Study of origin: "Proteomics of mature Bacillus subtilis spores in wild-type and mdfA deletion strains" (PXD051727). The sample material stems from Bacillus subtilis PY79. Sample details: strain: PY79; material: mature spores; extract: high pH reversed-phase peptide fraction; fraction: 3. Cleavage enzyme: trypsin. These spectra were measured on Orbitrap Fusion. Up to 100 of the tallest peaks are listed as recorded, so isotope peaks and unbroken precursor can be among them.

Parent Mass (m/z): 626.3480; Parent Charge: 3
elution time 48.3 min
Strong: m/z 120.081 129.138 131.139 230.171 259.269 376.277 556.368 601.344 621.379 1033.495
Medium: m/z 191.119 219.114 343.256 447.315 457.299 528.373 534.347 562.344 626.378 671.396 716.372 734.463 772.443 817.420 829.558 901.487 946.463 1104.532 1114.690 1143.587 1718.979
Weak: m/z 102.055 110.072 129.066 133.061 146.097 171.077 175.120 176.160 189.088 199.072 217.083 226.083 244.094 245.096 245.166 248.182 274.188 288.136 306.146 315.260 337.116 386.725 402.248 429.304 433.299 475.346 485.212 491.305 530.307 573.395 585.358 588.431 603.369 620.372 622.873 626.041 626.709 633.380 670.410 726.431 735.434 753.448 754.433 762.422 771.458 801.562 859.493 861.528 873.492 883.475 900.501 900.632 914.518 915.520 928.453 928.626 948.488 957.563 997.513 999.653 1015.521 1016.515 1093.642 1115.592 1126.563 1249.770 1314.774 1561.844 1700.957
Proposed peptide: (tmt)-INVN(deam)TENQISSAK(tmt)
Chance of being right: 0.95
Mods: a TMT 6/10/11-plex tag on the N-terminus, deamidation on N4 and a TMT 6/10/11-plex tag on K13
Monoisotopic mass: 1876.0308 Da
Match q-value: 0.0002
Source protein: Probable fructose-bisphosphate aldolase (fbaA, P13243)
Species: Bacillus subtilis
Neutral mass: 1876.022 Da
Order not fixed by the main ion series: none
Peak identities: 102.055 -> imm(E) | 129.138 -> reporter ion | 131.139 -> reporter ion | 230.171 -> tag ion | 315.260 -> a1 | 343.256 -> b1 | 376.277 -> y1 | 429.304 -> a2 | 447.315 -> y2 | 457.299 -> b2 | 528.373 -> a3 | 534.347 -> y3 | 556.368 -> b3 | 603.369 -> y4-H2O | 621.379 -> y4 | 671.396 -> b4 | 734.463 -> y5 | 754.433 -> b5-H2O | 772.443 -> b5 | 873.492 -> a6 | 883.475 -> b6-H2O | 901.487 -> b6 | 997.513 -> b7-H2O | 1015.521 -> b7 | 1115.592 -> a8 | 1126.563 -> b8-NH3 | 1143.587 -> b8